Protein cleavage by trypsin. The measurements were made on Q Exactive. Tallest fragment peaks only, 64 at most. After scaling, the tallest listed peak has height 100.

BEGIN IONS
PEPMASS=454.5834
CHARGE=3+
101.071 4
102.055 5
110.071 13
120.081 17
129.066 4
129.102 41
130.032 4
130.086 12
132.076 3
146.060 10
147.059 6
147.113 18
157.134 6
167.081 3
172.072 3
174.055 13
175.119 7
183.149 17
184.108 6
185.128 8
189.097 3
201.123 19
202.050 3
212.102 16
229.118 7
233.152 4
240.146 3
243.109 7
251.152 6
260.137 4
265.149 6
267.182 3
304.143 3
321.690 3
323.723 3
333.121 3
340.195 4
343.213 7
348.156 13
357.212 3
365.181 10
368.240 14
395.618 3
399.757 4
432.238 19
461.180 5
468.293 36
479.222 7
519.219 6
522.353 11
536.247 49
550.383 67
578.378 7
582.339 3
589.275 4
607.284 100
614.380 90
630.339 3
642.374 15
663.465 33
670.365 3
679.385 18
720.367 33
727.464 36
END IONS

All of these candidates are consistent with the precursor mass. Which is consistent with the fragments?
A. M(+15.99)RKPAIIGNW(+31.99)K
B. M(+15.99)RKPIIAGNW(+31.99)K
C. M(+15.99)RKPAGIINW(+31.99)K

M(+15.99)RKPIIAGNW(+31.99)K, labeled B.

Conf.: high
Fragment ions: 607.284 (y5); 614.380 (a5); 536.247 (y4); 129.102 (y1-H2O); 720.367 (y6); 432.238 (b3); 147.113 (y1); 642.374 (b5); 368.240 (b3-CH4SO); 348.156 (y2-NH3); 130.086 (y1-NH3); 365.181 (y2); 578.378 (b5-CH4SO); 243.109 (int. AGN); 479.222 (y3); 519.219 (y4-NH3); 265.149 (b4++); 461.180 (int. AGNW(+31.99)); 321.690 (b5++); 304.143 (b2); 240.146 (b2-CH4SO)